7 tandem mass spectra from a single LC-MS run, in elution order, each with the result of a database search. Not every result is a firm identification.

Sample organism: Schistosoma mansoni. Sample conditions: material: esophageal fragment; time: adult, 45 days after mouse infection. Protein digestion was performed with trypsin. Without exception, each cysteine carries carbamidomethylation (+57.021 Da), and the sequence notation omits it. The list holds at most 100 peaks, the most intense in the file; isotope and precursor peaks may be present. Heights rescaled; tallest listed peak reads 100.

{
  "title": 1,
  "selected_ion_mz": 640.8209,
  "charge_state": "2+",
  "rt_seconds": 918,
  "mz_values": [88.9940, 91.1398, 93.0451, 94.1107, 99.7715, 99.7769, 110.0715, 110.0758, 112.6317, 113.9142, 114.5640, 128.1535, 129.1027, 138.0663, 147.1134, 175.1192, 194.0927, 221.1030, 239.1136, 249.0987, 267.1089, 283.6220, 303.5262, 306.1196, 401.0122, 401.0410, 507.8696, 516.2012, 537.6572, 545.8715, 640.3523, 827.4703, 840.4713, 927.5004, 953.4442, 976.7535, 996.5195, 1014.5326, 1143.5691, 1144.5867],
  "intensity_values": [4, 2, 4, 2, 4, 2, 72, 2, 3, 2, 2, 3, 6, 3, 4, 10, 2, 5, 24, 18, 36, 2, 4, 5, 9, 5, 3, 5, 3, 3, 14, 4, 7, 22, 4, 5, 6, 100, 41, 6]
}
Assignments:
175.1192,y(1)
840.4713,y(7)
927.5004,y(8)
1014.5326,y(9)
1143.5691,y(10)
267.1089,b(2)
996.5195,y(9)-H2O
249.0987,b(2)-H2O
239.1136,a(2)
110.0715,immonium H
Sequences that fit: {"HESSTVTQVHR": "near certain, 99%"}
Monoisotopic mass: 1279.6269 Da
Share of listed intensity explained: 74%
Cleavages seen: 5 of 10
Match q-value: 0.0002
Species: Schistosoma mansoni

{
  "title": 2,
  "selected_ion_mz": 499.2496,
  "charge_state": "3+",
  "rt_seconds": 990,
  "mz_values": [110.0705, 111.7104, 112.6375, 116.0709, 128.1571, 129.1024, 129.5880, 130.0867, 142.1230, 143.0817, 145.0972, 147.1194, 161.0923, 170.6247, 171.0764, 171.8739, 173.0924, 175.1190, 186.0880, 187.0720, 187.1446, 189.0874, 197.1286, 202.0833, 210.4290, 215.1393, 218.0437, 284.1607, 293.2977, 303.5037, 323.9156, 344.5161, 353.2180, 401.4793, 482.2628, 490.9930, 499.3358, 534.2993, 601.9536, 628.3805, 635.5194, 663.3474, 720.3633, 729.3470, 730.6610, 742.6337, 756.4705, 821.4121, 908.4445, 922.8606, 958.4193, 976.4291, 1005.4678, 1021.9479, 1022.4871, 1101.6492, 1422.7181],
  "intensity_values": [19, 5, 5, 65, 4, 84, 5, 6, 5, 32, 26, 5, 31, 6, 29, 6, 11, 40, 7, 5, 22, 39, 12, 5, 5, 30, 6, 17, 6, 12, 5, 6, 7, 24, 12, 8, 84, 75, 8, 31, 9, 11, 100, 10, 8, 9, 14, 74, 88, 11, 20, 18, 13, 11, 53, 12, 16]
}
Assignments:
175.1190,y(1)
534.2993,y(5)
663.3474,y(6)
720.3633,y(7)
821.4121,y(8)
908.4445,y(9)
1022.4871,y(10)
189.0874,b(2)
1005.4678,y(10)-NH3
171.0764,b(2)-H2O
284.1607,b(3)-H2O
161.0923,a(2)
145.0972,int TA-CO
173.0924,int TA
186.0880,int AN
187.0720,int GE
187.1446,int TL-CO
197.1286,int TL-H2O
202.0833,int NS
215.1393,int TL
Sequences that fit: {"STLTANSTGEGSSKR": "near certain, 99%"}
Monoisotopic mass: 1494.7274 Da
Share of listed intensity explained: 53%
Cleavages seen: 8 of 14
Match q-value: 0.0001

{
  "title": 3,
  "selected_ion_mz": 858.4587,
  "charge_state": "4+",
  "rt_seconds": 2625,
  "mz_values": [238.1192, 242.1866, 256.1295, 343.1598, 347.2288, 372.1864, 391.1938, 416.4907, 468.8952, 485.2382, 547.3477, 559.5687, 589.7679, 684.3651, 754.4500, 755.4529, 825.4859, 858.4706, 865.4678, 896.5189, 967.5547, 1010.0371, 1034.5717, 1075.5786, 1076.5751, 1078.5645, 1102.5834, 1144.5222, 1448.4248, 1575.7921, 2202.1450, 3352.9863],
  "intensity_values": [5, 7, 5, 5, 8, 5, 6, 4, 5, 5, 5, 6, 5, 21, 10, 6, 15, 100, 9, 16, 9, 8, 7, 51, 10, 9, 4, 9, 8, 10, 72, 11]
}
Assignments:
347.2288,y(3)
547.3477,y(5)
1034.5717,y(10)
1010.0371,y(19) 2+
754.4500,b(8)
825.4859,b(9)
896.5189,b(10)
967.5547,b(11)
238.1192,int PSA-H2O
256.1295,int PSA
343.1598,int PSAS
485.2382,int PSASAA
755.4529,b(8) 13C
Sequences that fit: {"VLKPSASAAAASSSPSSSTQNRPTIGITSESLISK": "toss-up, 60%"}

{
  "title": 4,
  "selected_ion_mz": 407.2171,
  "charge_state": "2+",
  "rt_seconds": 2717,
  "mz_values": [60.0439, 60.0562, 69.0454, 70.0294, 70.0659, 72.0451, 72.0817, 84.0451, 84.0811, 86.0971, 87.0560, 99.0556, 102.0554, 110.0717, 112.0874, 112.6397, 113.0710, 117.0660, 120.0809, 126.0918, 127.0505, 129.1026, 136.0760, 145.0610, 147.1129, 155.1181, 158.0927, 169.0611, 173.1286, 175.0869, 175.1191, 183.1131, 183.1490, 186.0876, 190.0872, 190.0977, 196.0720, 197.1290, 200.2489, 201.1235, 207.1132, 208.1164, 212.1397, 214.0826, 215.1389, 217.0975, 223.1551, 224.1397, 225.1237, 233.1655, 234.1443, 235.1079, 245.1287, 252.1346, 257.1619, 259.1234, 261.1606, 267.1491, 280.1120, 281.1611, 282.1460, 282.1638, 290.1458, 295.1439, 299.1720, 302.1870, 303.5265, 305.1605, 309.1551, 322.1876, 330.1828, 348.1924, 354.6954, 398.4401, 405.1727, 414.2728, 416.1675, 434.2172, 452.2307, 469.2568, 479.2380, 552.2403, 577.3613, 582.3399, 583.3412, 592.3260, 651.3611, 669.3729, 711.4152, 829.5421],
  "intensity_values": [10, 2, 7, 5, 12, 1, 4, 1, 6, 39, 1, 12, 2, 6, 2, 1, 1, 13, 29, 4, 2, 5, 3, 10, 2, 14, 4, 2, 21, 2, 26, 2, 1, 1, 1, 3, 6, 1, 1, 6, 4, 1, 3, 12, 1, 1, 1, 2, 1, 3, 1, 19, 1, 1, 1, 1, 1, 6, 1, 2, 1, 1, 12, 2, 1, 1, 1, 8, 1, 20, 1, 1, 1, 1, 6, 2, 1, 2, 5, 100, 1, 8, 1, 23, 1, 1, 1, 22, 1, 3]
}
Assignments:
175.1191,y(1)
322.1876,y(2)
469.2568,y(3)
582.3399,y(4)
669.3729,y(5)
145.0610,b(2)
158.0927,y(1)-NH3
305.1605,y(2)-NH3
452.2307,y(3)-NH3
651.3611,y(5)-H2O
127.0505,b(2)-H2O
214.0826,b(3)-H2O
117.0660,a(2)
173.1286,int SL-CO
183.1131,int SL-H2O
201.1235,int SL
233.1655,int LF-CO
261.1606,int LF
267.1491,int FF-CO
295.1439,int FF
330.1828,int SLF-H2O
348.1924,int SLF
60.0439,immonium S
86.0971,immonium L/I
112.0874,immonium R-NH3
120.0809,immonium F
583.3412,y(4) 13C
Sequences that fit: {"GSSLFFR": "near certain, 99%"}
Monoisotopic mass: 812.4181 Da
Share of listed intensity explained: 66%
Cleavages seen: 5 of 6
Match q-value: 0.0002

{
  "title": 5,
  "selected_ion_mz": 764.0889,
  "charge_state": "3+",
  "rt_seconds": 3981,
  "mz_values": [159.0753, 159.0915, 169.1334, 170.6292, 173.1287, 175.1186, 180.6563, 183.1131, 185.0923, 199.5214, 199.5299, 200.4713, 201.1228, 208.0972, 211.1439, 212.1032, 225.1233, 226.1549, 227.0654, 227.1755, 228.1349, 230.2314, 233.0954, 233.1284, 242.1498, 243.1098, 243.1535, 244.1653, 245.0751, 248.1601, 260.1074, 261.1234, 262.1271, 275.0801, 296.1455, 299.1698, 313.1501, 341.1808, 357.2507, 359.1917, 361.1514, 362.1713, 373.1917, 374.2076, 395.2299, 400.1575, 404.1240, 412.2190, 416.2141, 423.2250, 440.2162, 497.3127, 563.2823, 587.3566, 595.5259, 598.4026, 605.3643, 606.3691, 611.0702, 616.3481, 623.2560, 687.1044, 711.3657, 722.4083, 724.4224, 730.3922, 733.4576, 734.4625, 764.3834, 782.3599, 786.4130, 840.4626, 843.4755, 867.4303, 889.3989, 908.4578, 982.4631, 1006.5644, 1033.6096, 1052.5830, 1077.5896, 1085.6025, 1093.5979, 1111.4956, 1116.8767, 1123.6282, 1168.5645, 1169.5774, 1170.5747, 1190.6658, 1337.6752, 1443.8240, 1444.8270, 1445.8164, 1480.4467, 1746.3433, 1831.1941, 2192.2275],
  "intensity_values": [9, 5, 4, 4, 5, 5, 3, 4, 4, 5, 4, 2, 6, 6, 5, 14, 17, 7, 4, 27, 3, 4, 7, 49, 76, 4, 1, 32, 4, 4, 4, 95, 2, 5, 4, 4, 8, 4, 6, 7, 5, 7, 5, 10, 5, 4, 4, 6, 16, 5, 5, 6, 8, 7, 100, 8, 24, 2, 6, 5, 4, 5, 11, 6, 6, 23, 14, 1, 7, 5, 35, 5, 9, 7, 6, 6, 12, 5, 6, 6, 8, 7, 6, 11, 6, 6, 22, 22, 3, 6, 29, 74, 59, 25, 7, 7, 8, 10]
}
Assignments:
248.1601,y(2)
395.2299,y(3)
605.3643,y(5)
733.4576,y(6)
1443.8240,y(13)
722.4083,y(13) 2+
242.1498,b(2)
373.1917,b(3)
587.3566,y(5)-H2O
225.1233,b(2)-NH3
313.1501,int PSQ
361.1514,int QMT
362.1713,int TPY
374.2076,int PYI
412.2190,int PSQV
243.1535,b(2) 13C
606.3691,y(5) 13C
734.4625,y(6) 13C
1444.8270,y(13) 13C
Sequences that fit: {"LQMTPYIPSQVEGLKPLFTK": "very likely, 90%"}
Monoisotopic mass: 2289.2443 Da
Share of listed intensity explained: 28%
Cleavages seen: 7 of 19
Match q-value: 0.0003
Species: Schistosoma mansoni
Another precursor seems to contribute: LLSSDRNPPIDELINAGMLPK [z=3] - b(2) 227.1755, y(2) 244.1653, y(3) 357.2507, y(6) 616.3481, y(7) 730.3922, b(7) 786.4130, y(8) 843.4755, y(10) 1085.6025, b(10) 1093.5979, b(12) 1337.6752

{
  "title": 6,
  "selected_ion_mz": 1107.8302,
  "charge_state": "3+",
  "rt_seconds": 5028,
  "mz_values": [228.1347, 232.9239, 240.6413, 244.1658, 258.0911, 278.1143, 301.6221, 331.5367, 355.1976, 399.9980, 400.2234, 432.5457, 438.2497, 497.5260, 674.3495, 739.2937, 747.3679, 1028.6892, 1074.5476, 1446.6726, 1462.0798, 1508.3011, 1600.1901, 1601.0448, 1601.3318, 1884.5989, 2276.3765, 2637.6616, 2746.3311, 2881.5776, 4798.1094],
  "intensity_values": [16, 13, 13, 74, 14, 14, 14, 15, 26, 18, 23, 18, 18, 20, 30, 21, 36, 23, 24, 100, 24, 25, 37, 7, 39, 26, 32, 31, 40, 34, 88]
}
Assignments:
244.1658,y(2)
674.3495,y(6)
1446.6726,y(12)
228.1347,b(2)
747.3679,b(6)
355.1976,y(3)-H2O
Sequences that fit: {"LNYEQVICGGTESFYNPCDWTLMGLEPK": "toss-up, 60%"}

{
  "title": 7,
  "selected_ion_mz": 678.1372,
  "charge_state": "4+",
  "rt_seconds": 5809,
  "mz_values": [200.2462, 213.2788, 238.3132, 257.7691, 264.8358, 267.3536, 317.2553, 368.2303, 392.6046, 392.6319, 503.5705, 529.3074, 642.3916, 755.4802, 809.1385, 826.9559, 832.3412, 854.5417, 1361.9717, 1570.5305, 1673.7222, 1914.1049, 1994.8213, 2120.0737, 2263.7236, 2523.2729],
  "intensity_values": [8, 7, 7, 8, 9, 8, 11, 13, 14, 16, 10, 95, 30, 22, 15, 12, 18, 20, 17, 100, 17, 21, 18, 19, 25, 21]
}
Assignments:
529.3074,y(5)
642.3916,y(6)
755.4802,y(7)
854.5417,y(8)
368.2303,y(3)-NH3
832.3412,b(7)-H2O
Sequences that fit: {"QSIENYDPRLAITQLLVLLGSPIR": "toss-up, 60%"}